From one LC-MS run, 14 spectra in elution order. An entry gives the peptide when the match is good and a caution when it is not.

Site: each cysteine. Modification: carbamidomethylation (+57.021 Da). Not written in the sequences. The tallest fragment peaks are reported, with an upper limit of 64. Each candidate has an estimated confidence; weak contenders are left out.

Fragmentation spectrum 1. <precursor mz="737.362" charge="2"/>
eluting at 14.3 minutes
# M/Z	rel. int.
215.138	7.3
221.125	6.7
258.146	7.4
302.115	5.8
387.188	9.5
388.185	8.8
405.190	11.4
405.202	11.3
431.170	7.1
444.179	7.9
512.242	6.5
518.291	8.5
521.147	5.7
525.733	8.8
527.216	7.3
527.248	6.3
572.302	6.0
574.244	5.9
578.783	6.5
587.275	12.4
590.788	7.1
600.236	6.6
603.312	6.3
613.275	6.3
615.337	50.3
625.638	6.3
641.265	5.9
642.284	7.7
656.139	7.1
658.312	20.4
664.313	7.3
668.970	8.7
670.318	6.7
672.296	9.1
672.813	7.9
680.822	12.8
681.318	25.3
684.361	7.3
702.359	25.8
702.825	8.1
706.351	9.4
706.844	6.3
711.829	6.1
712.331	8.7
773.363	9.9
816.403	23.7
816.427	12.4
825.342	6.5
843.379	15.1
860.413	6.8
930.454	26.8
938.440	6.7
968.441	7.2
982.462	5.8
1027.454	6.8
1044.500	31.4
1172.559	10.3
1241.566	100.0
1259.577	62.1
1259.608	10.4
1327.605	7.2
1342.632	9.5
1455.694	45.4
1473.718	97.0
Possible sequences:
1) ITSQNNNSPIEEK [99%]
Fragment assignments: 405.202 = y3+ | 518.291 = y4+ | 615.337 = y5+ | 702.359 = y6+ | 816.403 = y7+ | 930.454 = y8+ | 1044.500 = y9+ | 1172.559 = y10+ | 1259.577 = y11+ | 680.822 = y12++ | 215.138 = b2+ | 658.312 = b6+ | 1327.605 = b12+ | 258.146 = y2-H2O+ | 387.188 = y3-H2O+ | 684.361 = y6-H2O+ | 1027.454 = y9-NH3+ | 1241.566 = y11-H2O+ | 1342.632 = y12-H2O+ | 672.296 = y12-NH3++ | 527.248 = b5-NH3+ | 938.440 = b9-H2O+ | 1473.718 = p+

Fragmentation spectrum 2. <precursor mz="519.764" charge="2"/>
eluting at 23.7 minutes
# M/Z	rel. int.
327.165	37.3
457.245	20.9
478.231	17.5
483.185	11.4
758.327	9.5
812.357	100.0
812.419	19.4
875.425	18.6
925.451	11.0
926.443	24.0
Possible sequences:
1) LLGGYGSSER [90%]
Fragment assignments: 478.231 = y4+ | 812.357 = y8+ | 925.451 = y9+

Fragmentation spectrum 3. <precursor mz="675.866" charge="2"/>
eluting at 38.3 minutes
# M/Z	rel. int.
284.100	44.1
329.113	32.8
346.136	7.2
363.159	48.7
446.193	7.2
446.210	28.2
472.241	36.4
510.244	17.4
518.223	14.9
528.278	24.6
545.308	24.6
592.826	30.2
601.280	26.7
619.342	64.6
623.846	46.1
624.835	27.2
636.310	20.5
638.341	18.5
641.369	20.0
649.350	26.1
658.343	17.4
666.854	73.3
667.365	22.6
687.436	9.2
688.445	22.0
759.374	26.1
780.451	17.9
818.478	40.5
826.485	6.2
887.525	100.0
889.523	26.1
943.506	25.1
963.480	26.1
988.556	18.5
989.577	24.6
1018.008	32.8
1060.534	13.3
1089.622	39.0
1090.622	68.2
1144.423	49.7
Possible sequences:
1) NFTTAEGIELKK [90%]
Fragment assignments: 687.436 = y6+ | 887.525 = y8+ | 988.556 = y9+ | 1089.622 = y10+ | 545.308 = y10++ | 363.159 = b3+ | 346.136 = b3-NH3+ | 446.210 = b4-H2O+ | 518.223 = b5-NH3+ | 666.854 = p-H2O++ | 667.365 = p-NH3++

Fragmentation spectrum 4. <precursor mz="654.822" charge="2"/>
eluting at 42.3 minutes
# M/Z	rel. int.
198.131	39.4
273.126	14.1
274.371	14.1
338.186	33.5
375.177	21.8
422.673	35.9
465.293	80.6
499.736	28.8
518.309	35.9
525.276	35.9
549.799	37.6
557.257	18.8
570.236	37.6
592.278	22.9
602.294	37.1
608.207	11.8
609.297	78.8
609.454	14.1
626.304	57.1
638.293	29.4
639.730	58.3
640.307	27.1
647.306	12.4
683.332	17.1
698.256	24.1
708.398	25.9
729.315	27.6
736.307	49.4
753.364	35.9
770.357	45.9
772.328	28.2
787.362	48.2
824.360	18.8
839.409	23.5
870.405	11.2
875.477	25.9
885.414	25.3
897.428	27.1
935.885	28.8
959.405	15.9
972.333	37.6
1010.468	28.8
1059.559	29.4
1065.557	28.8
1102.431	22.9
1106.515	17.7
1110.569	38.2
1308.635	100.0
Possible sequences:
1) GQINGMVSNFNK [90%]
Fragment assignments: 609.297 = y5+ | 839.409 = y7+ | 1010.468 = y9+ | 626.304 = y11++ | 787.362 = b8+ | 592.278 = y5-NH3+ | 1106.515 = y10-NH3+ | 683.332 = b7-NH3+ | 770.357 = b8-NH3+ | 1308.635 = p+

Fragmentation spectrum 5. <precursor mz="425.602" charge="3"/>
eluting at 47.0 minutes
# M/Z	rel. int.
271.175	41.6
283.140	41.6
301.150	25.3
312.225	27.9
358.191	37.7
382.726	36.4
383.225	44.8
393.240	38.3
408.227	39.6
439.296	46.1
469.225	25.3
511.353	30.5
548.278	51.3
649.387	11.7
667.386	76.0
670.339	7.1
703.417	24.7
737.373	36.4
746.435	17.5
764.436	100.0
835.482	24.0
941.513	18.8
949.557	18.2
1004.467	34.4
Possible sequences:
1) KVVLAPELHIR [90%]
Fragment assignments: 667.386 = y5+ | 764.436 = y6+ | 382.726 = y6++ | 835.482 = y7+ | 511.353 = b5+ | 271.175 = y2-NH3+ | 649.387 = y5-H2O+ | 746.435 = y6-H2O+ | 312.225 = VVL internal

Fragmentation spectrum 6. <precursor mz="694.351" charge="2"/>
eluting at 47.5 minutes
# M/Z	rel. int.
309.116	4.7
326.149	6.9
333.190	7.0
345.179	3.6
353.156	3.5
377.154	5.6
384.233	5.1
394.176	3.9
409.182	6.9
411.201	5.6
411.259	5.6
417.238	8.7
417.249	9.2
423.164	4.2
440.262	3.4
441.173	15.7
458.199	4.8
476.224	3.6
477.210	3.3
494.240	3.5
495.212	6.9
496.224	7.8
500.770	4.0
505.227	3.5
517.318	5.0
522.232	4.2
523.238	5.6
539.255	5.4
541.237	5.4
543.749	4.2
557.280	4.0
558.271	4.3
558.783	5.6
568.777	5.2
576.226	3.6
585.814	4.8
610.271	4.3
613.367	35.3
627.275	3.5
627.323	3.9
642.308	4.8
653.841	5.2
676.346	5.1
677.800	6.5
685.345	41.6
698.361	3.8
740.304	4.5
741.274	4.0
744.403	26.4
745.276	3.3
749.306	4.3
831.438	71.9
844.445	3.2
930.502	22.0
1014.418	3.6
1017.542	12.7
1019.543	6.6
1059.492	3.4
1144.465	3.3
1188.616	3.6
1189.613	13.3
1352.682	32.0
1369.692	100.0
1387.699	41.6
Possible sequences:
1) QAGNSVSMPVIER [99%]
Fragment assignments: 417.249 = y3+ | 613.367 = y5+ | 744.403 = y6+ | 831.438 = y7+ | 930.502 = y8+ | 1017.542 = y9+ | 1188.616 = y11+ | 458.199 = b5+ | 500.770 = y9-NH3++ | 557.280 = y10-H2O++ | 353.156 = b4-H2O+ | 441.173 = b5-NH3+ | 539.255 = b6-H2O+ | 627.275 = b7-NH3+ | 685.345 = p-H2O++ | 1387.699 = p+

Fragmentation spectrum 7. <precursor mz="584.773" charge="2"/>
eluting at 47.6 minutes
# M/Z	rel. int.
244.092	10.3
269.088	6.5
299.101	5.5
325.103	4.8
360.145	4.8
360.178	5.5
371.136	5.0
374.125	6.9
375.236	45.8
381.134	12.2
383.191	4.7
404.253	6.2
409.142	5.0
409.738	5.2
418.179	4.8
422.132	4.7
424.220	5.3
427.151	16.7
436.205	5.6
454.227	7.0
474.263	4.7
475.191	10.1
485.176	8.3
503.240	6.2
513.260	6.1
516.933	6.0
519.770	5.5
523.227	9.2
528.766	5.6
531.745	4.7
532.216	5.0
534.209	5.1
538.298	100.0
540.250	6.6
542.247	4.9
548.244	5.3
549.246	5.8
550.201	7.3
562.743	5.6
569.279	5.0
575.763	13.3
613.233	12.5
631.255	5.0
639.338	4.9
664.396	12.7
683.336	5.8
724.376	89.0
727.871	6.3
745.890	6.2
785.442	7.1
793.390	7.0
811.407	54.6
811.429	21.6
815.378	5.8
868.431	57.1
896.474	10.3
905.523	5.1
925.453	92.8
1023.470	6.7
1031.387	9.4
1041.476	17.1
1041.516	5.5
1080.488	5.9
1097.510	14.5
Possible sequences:
1) AGDGGSWYSLR [99%]
Fragment assignments: 375.236 = y3+ | 538.298 = y4+ | 724.376 = y5+ | 811.407 = y6+ | 868.431 = y7+ | 925.453 = y8+ | 1097.510 = y10+ | 549.246 = y10++ | 244.092 = b3+ | 631.255 = b7+ | 793.390 = y6-H2O+ | 454.227 = y8-H2O++ | 1023.470 = y9-NH3+ | 1080.488 = y10-NH3+ | 540.250 = y10-H2O++ | 427.151 = b6-H2O+ | 613.233 = b7-H2O+ | 575.763 = p-H2O++

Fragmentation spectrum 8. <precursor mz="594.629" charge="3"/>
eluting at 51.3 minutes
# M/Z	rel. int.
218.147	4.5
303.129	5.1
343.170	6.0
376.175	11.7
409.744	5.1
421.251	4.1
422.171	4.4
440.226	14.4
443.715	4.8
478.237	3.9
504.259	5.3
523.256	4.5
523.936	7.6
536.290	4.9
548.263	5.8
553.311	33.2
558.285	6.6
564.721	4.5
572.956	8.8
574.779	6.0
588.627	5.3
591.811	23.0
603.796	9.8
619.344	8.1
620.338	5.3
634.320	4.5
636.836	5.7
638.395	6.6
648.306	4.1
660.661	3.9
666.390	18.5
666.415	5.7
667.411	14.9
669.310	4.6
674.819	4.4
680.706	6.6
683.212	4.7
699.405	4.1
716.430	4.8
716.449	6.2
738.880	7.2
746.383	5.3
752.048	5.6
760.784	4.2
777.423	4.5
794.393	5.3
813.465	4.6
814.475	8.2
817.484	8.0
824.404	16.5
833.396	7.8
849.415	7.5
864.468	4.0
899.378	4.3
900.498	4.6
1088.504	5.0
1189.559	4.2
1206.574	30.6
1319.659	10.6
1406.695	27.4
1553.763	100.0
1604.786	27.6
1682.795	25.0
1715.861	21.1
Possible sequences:
1) VEFSITANDKMVNDAK [90%]
Fragment assignments: 218.147 = y2+ | 1206.574 = y11+ | 603.796 = y11++ | 1319.659 = y12+ | 1406.695 = y13+ | 1553.763 = y14+ | 1682.795 = y15+ | 1088.504 = y10-NH3+ | 1189.559 = y11-NH3+ | 833.396 = y15-NH3++ | 558.285 = b5-H2O+ | 588.627 = p-H2O+++

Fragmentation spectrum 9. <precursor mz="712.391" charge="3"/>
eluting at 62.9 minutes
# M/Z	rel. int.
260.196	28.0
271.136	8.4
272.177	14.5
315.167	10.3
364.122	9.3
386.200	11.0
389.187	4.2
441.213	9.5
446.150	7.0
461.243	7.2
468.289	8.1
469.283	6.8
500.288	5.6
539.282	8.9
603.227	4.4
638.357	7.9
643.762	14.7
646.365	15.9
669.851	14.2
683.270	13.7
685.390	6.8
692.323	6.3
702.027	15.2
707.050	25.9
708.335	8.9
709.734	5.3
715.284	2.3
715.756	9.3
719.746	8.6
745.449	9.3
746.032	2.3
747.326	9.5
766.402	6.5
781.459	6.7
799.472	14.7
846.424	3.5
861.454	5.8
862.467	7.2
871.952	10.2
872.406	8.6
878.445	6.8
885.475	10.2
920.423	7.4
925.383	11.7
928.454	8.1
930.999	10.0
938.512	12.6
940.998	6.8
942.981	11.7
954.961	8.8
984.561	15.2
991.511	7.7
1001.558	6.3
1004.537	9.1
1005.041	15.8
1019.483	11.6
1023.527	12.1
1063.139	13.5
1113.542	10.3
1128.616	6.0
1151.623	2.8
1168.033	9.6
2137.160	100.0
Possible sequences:
1) KGEAISVIADKYDVSVAEIK [90%]
Fragment assignments: 260.196 = y2+ | 646.365 = y6+ | 745.449 = y7+ | 1023.527 = y9+ | 1151.623 = y10+ | 315.167 = b3+ | 386.200 = b4+ | 685.390 = b7+ | 638.357 = b12++ | 781.459 = b8-NH3+

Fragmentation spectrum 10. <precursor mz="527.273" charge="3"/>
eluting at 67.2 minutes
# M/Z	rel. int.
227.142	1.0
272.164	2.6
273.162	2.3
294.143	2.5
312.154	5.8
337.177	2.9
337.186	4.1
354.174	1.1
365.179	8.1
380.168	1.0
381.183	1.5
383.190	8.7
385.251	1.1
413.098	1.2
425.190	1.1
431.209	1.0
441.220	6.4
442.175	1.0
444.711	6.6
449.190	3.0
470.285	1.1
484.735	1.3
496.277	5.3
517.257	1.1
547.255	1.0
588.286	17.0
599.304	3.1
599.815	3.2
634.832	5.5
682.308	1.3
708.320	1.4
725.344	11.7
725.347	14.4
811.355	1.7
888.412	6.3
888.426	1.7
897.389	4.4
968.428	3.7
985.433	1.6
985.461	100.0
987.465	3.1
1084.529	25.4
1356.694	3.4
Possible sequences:
1) LLPGDLSEKFDM[Oxidation]AK [60%]
Fragment assignments: 365.179 = y3+ | 1084.529 = y9+ | 496.277 = b5+ | 725.347 = y13-NH3++ | 599.304 = b11-H2O++ | 599.815 = b11-NH3++ | 383.190 = LPGD internal

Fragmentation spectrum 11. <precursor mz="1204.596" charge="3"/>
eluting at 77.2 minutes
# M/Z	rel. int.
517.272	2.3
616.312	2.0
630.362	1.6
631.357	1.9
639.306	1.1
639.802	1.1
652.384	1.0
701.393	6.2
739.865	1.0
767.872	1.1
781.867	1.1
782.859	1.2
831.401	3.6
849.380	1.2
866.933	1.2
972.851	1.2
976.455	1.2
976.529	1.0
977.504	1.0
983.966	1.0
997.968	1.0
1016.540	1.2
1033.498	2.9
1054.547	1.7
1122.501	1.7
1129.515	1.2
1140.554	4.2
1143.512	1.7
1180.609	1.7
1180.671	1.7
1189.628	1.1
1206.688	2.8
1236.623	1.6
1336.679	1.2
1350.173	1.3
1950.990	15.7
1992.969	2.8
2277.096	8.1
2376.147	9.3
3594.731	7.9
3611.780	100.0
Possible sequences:
1) KNVEANSNYWALDGVPYAANVVGYTDVALNQQK [90%]
Fragment assignments: 517.272 = y4+ | 630.362 = y5+ | 701.393 = y6+ | 1016.540 = y9+ | 1236.623 = y11+ | 1950.990 = y18+ | 639.306 = b11++ | 781.867 = b14++ | 831.401 = b15++ | 1992.969 = b18+ | 2277.096 = b21+ | 2376.147 = b22+ | 3611.780 = p+ | 616.312 = PYAANV internal | 639.802 = b11++ iso1

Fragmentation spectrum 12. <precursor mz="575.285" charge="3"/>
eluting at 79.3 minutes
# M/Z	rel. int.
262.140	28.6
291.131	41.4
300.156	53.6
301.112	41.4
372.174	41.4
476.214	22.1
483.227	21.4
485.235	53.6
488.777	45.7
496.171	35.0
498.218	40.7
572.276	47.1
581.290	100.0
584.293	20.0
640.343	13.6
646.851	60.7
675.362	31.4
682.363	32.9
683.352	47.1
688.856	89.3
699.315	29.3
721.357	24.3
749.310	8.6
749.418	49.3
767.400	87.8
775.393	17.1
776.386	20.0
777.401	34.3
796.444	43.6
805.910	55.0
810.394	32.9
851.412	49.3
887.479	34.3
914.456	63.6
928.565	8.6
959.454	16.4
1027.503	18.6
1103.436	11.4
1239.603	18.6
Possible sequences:
1) LADANPDIFSVVFCR [90%]
Fragment assignments: 581.290 = y4+ | 767.400 = y6+ | 914.456 = y7+ | 1239.603 = y10+ | 300.156 = b3+ | 485.235 = b5+ | 810.394 = b8+

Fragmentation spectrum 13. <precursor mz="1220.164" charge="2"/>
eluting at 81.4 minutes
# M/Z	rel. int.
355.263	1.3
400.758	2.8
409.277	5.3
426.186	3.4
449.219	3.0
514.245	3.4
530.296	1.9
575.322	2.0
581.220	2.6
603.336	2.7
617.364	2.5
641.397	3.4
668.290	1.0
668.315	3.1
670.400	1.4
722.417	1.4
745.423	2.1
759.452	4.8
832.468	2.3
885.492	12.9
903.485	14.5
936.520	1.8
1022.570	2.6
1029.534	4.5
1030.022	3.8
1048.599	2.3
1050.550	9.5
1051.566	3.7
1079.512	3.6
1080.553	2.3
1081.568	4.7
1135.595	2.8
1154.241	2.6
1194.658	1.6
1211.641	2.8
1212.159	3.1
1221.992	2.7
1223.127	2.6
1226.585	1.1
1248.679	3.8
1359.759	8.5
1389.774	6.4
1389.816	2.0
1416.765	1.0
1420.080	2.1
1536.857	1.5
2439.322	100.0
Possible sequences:
1) IGIVAYAGSAFPVLPITSDYSVAK [90%]
Fragment assignments: 1080.553 = y10+ | 1389.774 = y13+ | 1536.857 = y14+ | 617.364 = b6+ | 745.423 = b8+ | 832.468 = b9+ | 903.485 = b10+ | 1050.550 = b11+ | 1359.759 = b14+ | 670.400 = b7-H2O+ | 885.492 = b10-H2O+ | 1022.570 = a11+ | 1211.641 = p-NH3++ | 2439.322 = p+

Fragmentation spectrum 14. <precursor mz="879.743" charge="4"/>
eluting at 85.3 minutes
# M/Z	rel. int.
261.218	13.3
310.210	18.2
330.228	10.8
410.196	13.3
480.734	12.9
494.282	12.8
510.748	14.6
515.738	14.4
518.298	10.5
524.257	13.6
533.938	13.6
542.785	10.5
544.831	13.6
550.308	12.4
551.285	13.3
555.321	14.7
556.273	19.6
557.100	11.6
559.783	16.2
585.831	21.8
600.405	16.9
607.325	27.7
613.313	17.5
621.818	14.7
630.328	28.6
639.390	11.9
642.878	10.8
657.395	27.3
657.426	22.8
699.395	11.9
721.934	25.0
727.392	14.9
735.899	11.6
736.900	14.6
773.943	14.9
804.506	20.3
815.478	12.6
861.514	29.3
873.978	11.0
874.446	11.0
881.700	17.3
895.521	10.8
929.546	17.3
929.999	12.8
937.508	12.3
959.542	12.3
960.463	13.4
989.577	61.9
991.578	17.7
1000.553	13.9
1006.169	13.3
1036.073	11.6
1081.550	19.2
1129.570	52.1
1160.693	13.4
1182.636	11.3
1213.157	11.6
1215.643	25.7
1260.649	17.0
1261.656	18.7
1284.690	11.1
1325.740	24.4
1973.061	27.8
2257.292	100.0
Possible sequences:
1) TADEKNTSLSVLPIVGTFVTPSVAVGAGFGLINIK [90%]
Fragment assignments: 600.405 = y5+ | 657.426 = y6+ | 804.506 = y7+ | 861.514 = y8+ | 989.577 = y10+ | 544.831 = y11++ | 721.934 = y15++ | 895.521 = y18++ | 2257.292 = y23+ | 960.463 = b9+ | 480.734 = b9++ | 524.257 = b10++ | 630.328 = b12++ | 937.508 = b18++ | 1973.061 = b19+ | 515.738 = b10-NH3++ | 621.818 = b12-NH3++

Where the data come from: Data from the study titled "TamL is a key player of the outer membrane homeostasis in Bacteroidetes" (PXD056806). The origin of the sample is Flavobacterium johnsoniae. Conditions of this sample: medium: CYE medium. The digesting enzyme was trypsin. The spectra were recorded on timsTOF Pro.